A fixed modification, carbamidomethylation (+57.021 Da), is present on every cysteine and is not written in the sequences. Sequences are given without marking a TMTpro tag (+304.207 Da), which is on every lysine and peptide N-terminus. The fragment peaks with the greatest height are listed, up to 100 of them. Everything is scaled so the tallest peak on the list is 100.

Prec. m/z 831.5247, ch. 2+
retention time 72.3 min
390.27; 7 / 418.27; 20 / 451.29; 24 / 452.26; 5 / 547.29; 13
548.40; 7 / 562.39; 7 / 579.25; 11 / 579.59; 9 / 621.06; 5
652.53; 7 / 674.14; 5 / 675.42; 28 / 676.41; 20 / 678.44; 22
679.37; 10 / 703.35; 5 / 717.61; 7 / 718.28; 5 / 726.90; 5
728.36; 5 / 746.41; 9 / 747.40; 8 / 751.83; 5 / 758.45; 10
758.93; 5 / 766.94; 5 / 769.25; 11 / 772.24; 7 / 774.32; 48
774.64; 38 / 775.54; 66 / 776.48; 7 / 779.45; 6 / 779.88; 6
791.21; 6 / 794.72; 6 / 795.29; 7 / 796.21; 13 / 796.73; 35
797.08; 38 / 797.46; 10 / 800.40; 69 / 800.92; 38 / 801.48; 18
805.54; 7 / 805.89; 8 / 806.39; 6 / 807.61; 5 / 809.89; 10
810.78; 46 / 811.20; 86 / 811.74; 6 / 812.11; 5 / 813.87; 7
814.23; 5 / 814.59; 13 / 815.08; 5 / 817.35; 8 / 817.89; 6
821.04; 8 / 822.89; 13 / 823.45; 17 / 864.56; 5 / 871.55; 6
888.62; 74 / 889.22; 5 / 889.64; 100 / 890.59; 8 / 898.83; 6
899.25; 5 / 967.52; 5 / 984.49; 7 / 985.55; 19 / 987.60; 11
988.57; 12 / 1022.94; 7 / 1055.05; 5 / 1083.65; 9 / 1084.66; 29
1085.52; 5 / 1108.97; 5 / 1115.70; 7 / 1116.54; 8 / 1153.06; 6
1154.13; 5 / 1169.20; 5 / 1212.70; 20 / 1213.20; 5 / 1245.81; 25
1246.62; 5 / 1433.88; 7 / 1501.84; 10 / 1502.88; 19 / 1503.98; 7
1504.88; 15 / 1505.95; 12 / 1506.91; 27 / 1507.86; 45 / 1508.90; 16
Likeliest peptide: LEQVPIVQK
Assignment confidence: confident
Elemental formula: C64[13C]14H134N14[15N]4O20 | Error: -1.5 ppm | Bond coverage: 7 of 8 | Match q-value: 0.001 | Observed mass: 1661.035 Da | Peptide ends: one end was not made by the enzyme
Marked peaks: 390.27 = a1, 418.27 = b1, 451.29 = y1, 452.26 = y1 M+1, 547.29 = b2, 562.39 = y2-NH3, 579.25 = y2, 675.42 = b3, 678.44 = y3, 679.37 = y3 M+1, 774.32 = b4, 888.62 = y5, 967.52 = b6-NH3, 984.49 = b6, 987.60 = y6, 1083.65 = b7, 1115.70 = y7

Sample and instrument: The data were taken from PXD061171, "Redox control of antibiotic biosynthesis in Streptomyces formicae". Species of origin: Streptomyces formicae. Experimental condition: material: whole-cell biomass; medium: SFM agar; time: 5 days growth. Digestion of the proteins employed trypsin. The instrument was Orbitrap Eclipse, and the fragmentation method was CID. Fragments were measured at unit resolution, so match them within 0.5 m/z.